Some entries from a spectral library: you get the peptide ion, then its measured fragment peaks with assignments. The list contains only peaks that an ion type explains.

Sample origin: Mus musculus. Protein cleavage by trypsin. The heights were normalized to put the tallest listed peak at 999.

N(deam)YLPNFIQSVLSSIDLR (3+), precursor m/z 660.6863
101.071 78 Q immonium
120.081 310 F immonium
136.076 255 Y immonium
173.128 70 internal LS-CO
175.119 145 y1+
198.087 117 internal QS-H2O
201.124 78 internal LS
212.103 263 internal PN
216.097 39 internal QS
251.102 726 a2+
279.098 583 b2+
288.203 999 y2+
316.150 42 internal SID
359.171 374 internal PNF
392.183 116 b3+
403.230 137 y3+
472.255 153 internal LPNF
516.316 83 y4+
585.341 45 y5-H2O+
600.314 141 internal PNFIQ
603.350 282 y5+
672.372 50 y6-H2O+
690.377 810 y6+
733.328 76 b6-NH3+
750.345 237 b6+
786.422 54 y7-NH3+
803.460 861 y7+
863.423 162 b7+
902.534 100 y8+
989.557 319 y9+
991.493 67 b8+
1060.511 66 b9-H2O+
1078.524 79 b9+
1099.614 59 y10-H2O+
1117.620 171 y10+
Estimated probability: 0.98

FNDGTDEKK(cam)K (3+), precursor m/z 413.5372
101.108 18 K immonium
120.081 999 F immonium
129.102 208 y1-H2O+
130.086 53 y1-NH3+
147.113 98 y1+
173.055 20 internal DG
202.082 27 internal ND-CO
230.076 60 internal ND
234.127 15 a2+
245.092 27 b2-NH3+
262.116 20 b2+
286.181 32 y4-H2O++
295.185 28 y4++
314.216 25 y2-H2O+
332.227 33 y2+
352.696 19 y5++
403.224 33 y6++
407.538 18 precursor-H2O+++
407.858 19 precursor-NH3+++
408.192 25 precursor-NH3+++ iso1
422.728 48 y7-H2O++
431.736 90 y7++
460.324 41 y3+
480.239 39 y8-H2O++
489.249 117 y8++
537.265 20 y9-H2O++
546.268 78 y9++
589.364 38 y4+
704.390 39 y5+
805.440 24 y6+
862.460 41 y7+
Estimated probability: 0.90

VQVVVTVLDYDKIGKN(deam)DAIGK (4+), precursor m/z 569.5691
101.071 167 Q immonium
129.102 983 y1-H2O+
130.086 162 y1-NH3+
136.076 808 Y immonium
147.113 155 y1+
186.124 181 y2-H2O+
200.139 194 a2+
204.134 579 y2+
211.107 357 b2-NH3+
228.134 999 b2+
327.203 613 b3+
426.269 311 b4+
600.296 164 y6-H2O+
608.375 241 b6-H2O+
661.851 420 y12++
719.363 816 y13++
775.905 871 y14++
803.428 592 y8+
825.441 323 y15++
875.963 501 y16++
916.504 306 y9+
925.497 338 y17++
1044.597 218 y10+
Estimated probability: 0.90

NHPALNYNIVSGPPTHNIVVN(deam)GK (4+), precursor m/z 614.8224
110.071 431 H immonium
129.102 719 y1-H2O+
130.086 165 y1-NH3+
136.076 999 Y immonium
147.113 254 y1+
204.134 484 y2+
235.083 111 b2-NH3+
239.114 170 internal TH
252.109 265 b2+
278.113 141 internal NY
319.162 490 y3+
396.224 102 internal PALN
418.229 163 y4+
420.200 90 b4+
462.722 117 b8++
531.291 117 y10-H2O++
588.822 329 y11++
617.332 237 y12++
647.324 463 b6+
660.848 413 y13++
710.382 180 y14++
744.419 96 y7+
810.390 267 b7+
924.430 461 b8+
1037.511 139 b9+
1079.582 152 y10+
Estimated probability: 0.99